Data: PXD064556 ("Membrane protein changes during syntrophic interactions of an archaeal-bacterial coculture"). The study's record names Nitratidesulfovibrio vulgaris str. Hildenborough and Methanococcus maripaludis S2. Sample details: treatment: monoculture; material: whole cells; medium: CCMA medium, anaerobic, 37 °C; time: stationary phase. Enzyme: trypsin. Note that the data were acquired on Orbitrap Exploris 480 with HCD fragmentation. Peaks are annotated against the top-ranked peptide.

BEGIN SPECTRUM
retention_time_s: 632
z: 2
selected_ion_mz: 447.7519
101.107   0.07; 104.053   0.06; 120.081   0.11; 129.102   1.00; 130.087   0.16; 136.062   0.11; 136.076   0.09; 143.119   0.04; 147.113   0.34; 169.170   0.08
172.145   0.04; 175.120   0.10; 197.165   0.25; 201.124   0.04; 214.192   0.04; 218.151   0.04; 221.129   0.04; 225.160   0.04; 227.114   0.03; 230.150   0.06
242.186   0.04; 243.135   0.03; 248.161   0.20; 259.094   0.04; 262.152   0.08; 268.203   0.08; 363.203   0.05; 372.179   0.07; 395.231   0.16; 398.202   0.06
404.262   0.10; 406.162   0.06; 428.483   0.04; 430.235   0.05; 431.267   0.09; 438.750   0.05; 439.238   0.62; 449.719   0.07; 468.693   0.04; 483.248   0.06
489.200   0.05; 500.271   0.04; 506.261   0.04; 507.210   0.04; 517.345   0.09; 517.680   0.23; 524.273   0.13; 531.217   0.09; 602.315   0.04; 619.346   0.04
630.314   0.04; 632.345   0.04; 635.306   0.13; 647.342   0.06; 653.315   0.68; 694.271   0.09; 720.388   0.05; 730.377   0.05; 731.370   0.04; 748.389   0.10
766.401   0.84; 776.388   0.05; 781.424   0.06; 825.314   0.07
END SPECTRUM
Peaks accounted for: y1 +K 147.113, y2 +T 248.161, y3 +F 395.231, y4 +E 524.273, y5 +E 653.315, y6 +I 766.401, b2 +KI 242.186, b4 +EE 500.271, b5 +F 647.342, b6 +T 748.389, y1-H2O 129.102, y1-NH3 130.087, y2-H2O 230.150, y4-H2O 506.261, y5-H2O 635.306, b2-NH3 225.160, b4-NH3 483.248, b5-NH3 630.314, b6-H2O 730.377, b6-NH3 731.370, a1 101.107, a2 214.192, a5 619.346, precursor-H2O^2+ 438.750, precursor-NH3^2+ 439.238, internal IE 243.135, internal EE 259.094, internal IEE 372.179, internal EEF 406.162, internal EEFT 507.210, Imm-F 120.081
Best hit: KIEEFTK
Probability: 0.99
Other possibilities: none
Mods: none
Calculated monoisotopic mass: 893.4858 Da
Share of listed intensity explained: 69%
From protein: Chromosome partition protein Smc (smc1, Q6LXF4)
Location: 783-789
Organism: Methanococcus maripaludis
Neutral mass: 893.489 Da